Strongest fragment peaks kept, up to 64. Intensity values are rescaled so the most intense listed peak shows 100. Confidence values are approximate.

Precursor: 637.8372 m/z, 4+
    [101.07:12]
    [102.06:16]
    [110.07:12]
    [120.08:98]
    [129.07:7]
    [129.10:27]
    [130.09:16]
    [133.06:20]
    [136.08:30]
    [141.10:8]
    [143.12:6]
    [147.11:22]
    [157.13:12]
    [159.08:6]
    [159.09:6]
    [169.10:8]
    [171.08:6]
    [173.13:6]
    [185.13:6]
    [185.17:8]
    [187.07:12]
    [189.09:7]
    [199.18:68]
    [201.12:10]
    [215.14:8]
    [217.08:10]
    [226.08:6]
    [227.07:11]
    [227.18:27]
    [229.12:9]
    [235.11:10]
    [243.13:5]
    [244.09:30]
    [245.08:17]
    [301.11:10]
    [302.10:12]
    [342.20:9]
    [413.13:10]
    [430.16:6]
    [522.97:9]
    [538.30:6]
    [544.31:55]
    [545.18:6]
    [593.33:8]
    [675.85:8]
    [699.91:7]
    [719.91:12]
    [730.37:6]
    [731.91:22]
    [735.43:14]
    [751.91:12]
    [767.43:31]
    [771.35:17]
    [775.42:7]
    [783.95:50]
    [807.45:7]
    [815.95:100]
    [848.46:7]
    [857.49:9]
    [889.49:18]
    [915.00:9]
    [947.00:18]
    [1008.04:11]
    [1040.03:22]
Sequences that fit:
#1 ILDQGEDFPASEM(+15.99)TRIARLIEK: 0.90
Formula: C110H182N30O37S
Calculated mass: 2547.3003 Da
Protein match: Endoplasmic reticulum resident protein 29 (ERP29, P30040)
Organism: Homo sapiens
Residues the ladder does not order: G5-E6, S11-E21
Labelled peaks:
815.95 y14(2+)
120.08 immonium F
199.18 a2
544.31 y14(3+)
783.95 y14-CH4SO(2+)
767.43 y13(2+)
244.09 DQ internal
129.10 y1-H2O
227.18 b2
1040.03 y18(2+)
731.91 y12(2+)
147.11 y1
889.49 y15(2+)
947.00 y16(2+)
771.35 b7
245.08 ED internal
102.06 immonium E
130.09 y1-NH3
735.43 y13-CH4SO(2+)
187.07 GE internal
302.10 GED internal
101.07 immonium Q
157.13 IA-CO internal
1008.04 y18-CH4SO(2+)
227.07 ED-H2O internal
201.12 LD-CO internal
217.08 SE internal
301.11 DQG internal
342.20 b3
229.12 LD internal
857.49 y15-CH4SO(2+)
915.00 y16-CH4SO(2+)
141.10 PA-CO internal
215.14 IE-CO internal
593.33 y15(3+)
169.10 PA internal
699.91 y12-CH4SO(2+)
189.09 SE-CO internal
430.16 DQGE internal
159.08 AS internal
185.13 IA internal
243.13 IE internal

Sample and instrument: This one is from Homo sapiens. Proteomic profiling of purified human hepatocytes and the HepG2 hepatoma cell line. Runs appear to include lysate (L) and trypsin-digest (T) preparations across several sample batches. Sample conditions: method: Q Exactive, LC-MS/MS. Protein cleavage by trypsin. The peptide ions were fragmented by HCD.